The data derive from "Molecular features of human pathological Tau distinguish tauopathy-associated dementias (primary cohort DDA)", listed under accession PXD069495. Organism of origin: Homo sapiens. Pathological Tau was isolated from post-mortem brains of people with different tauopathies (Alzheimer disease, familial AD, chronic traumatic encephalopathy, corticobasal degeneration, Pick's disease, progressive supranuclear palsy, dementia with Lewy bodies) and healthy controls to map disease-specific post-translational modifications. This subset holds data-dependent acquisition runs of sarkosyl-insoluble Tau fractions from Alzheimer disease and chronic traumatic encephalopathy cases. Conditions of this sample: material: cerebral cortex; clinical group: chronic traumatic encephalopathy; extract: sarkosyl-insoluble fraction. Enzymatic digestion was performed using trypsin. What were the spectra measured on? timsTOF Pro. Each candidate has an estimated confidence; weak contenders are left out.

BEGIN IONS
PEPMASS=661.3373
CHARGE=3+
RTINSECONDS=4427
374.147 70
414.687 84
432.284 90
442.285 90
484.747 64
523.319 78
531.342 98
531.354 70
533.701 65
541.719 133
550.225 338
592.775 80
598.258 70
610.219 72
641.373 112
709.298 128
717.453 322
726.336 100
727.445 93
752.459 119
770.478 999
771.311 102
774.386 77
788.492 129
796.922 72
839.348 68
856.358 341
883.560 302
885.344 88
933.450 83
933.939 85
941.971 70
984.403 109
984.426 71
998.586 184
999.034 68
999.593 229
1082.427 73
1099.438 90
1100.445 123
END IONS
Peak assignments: no assignments
Likeliest peptide: unidentified